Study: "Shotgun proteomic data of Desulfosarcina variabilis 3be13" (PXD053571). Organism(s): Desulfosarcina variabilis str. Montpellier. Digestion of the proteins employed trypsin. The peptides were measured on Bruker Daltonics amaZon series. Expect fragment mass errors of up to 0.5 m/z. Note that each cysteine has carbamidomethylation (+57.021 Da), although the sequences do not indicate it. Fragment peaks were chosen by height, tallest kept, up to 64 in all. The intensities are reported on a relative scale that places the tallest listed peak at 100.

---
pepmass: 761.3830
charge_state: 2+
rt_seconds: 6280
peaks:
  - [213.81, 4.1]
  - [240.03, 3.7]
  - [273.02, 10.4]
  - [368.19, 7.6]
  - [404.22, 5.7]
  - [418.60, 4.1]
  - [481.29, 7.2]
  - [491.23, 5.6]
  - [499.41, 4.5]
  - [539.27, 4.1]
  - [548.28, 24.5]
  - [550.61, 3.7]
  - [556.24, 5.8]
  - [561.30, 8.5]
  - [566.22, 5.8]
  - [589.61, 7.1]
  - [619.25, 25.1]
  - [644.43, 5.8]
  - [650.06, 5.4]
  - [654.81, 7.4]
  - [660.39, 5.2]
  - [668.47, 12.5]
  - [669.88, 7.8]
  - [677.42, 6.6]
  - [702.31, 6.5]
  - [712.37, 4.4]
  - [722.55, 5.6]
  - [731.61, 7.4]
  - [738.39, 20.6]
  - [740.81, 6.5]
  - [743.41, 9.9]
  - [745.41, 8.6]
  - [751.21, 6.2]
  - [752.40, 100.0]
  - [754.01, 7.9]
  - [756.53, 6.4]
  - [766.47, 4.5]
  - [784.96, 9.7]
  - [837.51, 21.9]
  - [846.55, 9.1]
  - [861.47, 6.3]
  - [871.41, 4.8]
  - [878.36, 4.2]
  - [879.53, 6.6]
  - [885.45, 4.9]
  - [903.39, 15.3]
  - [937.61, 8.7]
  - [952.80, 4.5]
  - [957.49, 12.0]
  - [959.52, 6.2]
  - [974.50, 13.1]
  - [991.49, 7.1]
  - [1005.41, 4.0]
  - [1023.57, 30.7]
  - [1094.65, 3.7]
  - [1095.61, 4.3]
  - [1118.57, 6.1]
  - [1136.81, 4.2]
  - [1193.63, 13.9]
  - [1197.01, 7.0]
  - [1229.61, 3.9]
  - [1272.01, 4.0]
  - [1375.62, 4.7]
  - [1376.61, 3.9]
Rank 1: TLNGLGEAFAGSDAAK
Confidence: firm, 99%
Also possible: none close
Modifications: none
Elemental formula: C65H104N18O24
Intensity explained: 59%
Bonds covered: 10 of 15
Order not shown by the fragments: T1-N3, G4-L5, D13-A15
Ions assigned: [(404.22, "y4"), (491.23, "y5"), (548.28, "y6"), (619.25, "y7"), (766.47, "y8"), (837.51, "y9"), (1023.57, "y11"), (1193.63, "y13"), (499.41, "b5"), (556.24, "b6"), (756.53, "b8"), (903.39, "b9"), (974.50, "b10"), (1375.62, "b15"), (1005.41, "y11-H2O"), (368.19, "b4-H2O"), (481.29, "b5-H2O"), (539.27, "b6-NH3"), (668.47, "b7-NH3"), (738.39, "b8-H2O"), (885.45, "b9-H2O"), (957.49, "b10-NH3"), (752.40, "precursor-H2O 2+"), (1376.61, "b15 M+1")]